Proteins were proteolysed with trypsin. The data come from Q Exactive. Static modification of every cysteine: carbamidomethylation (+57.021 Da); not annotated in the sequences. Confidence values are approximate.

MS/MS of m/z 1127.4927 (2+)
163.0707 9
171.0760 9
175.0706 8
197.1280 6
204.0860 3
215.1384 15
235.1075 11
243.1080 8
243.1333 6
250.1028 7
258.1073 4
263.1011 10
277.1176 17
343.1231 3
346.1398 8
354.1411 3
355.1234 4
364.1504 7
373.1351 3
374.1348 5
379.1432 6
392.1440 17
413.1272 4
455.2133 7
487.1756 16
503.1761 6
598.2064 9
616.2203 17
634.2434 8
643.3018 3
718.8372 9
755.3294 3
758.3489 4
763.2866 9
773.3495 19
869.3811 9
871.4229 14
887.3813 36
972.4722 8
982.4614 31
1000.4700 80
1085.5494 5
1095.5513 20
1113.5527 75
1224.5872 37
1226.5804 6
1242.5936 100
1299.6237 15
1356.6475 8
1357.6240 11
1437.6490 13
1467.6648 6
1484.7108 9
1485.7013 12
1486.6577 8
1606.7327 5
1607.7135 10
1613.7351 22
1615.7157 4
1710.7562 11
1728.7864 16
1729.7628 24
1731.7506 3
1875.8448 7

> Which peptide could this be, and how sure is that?
- EIETYHNLLEGGQEDFESSG, 0.99

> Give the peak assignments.
y2 at 163.07 | y3 at 250.10 | y4 at 379.14 | b2 at 243.13 | b6 at 773.35 | b7 at 887.38 | b8 at 1000.47 | b9 at 1113.55 | b10 at 1242.59 | b11 at 1299.62 | b12 at 1356.65 | b13 at 1484.71 | b14 at 1613.74 | b15 at 1728.79 | b16 at 1875.84 | b4-H2O at 455.21 | b6-H2O at 755.33 | b7-H2O at 869.38 | b8-H2O at 982.46 | b9-H2O at 1095.55 | b10-H2O at 1224.59 | b13-NH3 at 1467.66 | b15-H2O at 1710.76 | a2 at 215.14 | a8 at 972.47 | internal-SS at 175.07 | internal-DF-CO at 235.11 | internal-GGQ at 243.11 | internal-QE at 258.11 | internal-DF at 263.10 | internal-FE at 277.12 | internal-FES-H2O at 346.14 | internal-QED-H2O at 355.12 | internal-FES at 364.15 | internal-QED at 373.14 | internal-EDF-H2O at 374.13 | internal-EDF at 392.14 | b13 13C at 1485.70

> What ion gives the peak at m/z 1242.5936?
Assignment for m/z 1242.5936: b10, i.e. the first 10 residues (EIETYHNLLE), charge 1+.

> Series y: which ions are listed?
y2, y3 and y4.